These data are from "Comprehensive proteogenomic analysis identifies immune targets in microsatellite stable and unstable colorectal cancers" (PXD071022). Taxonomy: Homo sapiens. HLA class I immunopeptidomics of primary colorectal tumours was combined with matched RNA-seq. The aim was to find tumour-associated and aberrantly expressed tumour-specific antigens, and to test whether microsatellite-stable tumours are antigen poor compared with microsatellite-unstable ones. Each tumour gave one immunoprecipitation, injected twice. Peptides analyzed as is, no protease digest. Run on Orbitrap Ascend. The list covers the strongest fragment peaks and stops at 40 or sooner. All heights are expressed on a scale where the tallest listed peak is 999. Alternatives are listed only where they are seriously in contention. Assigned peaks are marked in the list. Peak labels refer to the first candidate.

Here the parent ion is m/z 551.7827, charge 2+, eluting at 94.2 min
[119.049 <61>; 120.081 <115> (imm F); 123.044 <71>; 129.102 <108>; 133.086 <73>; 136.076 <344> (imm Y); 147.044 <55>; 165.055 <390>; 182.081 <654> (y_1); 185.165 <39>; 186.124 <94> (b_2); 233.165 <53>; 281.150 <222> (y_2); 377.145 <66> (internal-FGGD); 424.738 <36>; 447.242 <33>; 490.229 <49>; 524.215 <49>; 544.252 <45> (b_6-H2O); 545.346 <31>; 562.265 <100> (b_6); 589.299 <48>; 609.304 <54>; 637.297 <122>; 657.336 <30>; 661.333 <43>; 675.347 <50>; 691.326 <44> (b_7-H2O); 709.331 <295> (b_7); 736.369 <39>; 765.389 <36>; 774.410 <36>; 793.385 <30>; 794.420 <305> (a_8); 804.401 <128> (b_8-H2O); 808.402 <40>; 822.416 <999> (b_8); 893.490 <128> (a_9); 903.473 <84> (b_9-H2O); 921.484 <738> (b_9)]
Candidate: GKFGGDFLVY 99%
Molecular formula: C54H75N11O14
Precursor mass error: +1.2 ppm
Bonds covered: 5 of 9
Protein match: tRNA-splicing endonuclease subunit Sen34 (TSEN34, Q9BSV6)
Position in protein: 238-247
Organism: Homo sapiens
Neutral mass: 1101.551 Da
Stretches of unproven order: G1-K2, F3-D6